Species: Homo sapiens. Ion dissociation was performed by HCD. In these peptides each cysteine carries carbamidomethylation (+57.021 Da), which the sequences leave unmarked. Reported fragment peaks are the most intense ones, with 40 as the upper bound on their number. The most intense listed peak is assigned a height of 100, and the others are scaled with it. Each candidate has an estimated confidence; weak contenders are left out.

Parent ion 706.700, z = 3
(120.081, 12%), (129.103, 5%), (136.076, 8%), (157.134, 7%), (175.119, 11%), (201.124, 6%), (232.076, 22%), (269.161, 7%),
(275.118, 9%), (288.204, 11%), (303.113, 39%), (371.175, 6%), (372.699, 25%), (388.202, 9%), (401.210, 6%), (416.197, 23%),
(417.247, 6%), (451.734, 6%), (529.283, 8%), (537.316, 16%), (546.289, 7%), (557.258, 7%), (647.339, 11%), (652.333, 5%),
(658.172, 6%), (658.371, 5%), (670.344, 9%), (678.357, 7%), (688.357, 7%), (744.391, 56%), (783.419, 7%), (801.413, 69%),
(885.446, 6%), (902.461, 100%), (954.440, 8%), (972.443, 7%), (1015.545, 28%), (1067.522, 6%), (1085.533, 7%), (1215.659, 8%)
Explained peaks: 175.119 (y1 +R); 288.204 (y2 +I); 417.247 (y3 +E); 546.289 (y4 +E); 647.339 (y5 +T); 744.391 (y6 +P); 372.699 (y6++); 801.413 (y7 +G); 401.210 (y7++); 902.461 (y8 +T); 451.734 (y8++); 1015.545 (y9 +I); 1215.659 (y11 +SL); 232.076 (b2 +CA); 303.113 (b3 +A); 416.197 (b4 +I); 529.283 (b5 +L); 678.357 (y13-H2O++); 972.443 (b10-H2O); 1085.533 (b11-H2O); 275.118 (a3); 388.202 (a4); 201.124 (int(SL))
Plausible peptides:
  CAAILDTGTSLITGPTEEIR (prob. 99%)
Mods: only the fixed ones
Bonds covered: 14 of 19
Measured neutral mass: 2117.078 Da
Residues whose order the peaks leave open: C1-A2, D6-T9, S10-L11